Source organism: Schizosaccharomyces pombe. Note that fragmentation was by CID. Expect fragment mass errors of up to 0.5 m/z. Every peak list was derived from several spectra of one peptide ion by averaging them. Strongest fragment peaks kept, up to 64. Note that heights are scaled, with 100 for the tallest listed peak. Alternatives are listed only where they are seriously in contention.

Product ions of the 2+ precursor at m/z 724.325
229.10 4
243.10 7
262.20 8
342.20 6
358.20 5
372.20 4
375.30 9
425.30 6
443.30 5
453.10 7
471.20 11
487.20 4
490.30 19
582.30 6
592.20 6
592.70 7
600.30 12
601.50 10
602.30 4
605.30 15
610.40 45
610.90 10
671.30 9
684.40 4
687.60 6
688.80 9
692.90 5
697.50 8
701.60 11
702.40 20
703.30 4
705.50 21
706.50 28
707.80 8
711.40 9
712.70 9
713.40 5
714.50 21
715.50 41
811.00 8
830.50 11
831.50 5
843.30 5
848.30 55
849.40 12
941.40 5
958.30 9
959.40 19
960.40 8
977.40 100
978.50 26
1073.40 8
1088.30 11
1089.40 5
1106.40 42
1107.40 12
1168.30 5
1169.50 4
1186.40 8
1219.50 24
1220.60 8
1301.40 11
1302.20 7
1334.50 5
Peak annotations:
| m/z | ion |
|---|---|
| 229.10 | b2 |
| 262.20 | y2 |
| 342.20 | b3 |
| 358.20 | y3-NH3 |
| 375.30 | y3 |
| 443.30 | a4 |
| 453.10 | b4-H2O |
| 471.20 | b4 |
| 490.30 | y4 |
| 582.30 | b5-H2O |
| 600.30 | b5 |
| 605.30 | y5 |
| 610.40 | y10++ |
| 715.50 | parent-H2O++ |
| 843.30 | b7 |
| 848.30 | y7 |
| 849.40 | y7 iso1 |
| 941.40 | b8-NH3 |
| 958.30 | b8 |
| 959.40 | y8-H2O |
| 977.40 | y8 |
| 978.50 | y8 iso1 |
| 1073.40 | b9 |
| 1106.40 | y9 |
| 1107.40 | y9 iso1 |
| 1186.40 | b10 |
| 1219.50 | y10 |
| 1220.60 | y10 iso1 |
| 1301.40 | b11 |
| 1334.50 | y11 |
Interpretation: LDLEEENDDLDK [0.99]
Monoisotopic mass: 1446.6362 Da; Backbone bonds with an ion: 10 of 11